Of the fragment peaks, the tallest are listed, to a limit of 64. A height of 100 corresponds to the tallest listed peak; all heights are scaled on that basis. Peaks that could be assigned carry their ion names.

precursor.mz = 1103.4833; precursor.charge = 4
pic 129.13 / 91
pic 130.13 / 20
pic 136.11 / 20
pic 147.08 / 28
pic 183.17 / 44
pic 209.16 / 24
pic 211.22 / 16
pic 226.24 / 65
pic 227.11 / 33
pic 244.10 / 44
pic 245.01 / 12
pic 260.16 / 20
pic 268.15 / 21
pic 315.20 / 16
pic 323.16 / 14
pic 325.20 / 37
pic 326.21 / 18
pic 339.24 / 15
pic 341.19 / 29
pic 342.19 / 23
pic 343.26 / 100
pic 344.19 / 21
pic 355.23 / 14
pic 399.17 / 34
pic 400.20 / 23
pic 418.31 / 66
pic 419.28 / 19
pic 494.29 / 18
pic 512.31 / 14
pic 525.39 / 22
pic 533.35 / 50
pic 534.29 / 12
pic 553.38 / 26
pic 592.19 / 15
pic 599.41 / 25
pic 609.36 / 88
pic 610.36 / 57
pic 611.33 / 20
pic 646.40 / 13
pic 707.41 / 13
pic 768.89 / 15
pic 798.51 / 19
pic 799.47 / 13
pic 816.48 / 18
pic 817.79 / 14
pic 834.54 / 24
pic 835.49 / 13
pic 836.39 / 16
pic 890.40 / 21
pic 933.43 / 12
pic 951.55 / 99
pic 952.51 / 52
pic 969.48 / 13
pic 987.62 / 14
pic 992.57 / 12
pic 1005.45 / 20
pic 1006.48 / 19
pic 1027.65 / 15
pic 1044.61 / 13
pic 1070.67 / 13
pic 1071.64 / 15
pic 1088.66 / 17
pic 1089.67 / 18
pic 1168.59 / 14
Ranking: unassigned
Neutral mass: 4409.904 Da

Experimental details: Material from Mus musculus was analysed. Analysis was carried out on Orbitrap Fusion Lumos. Fragment m/z values are accurate only to about 0.5.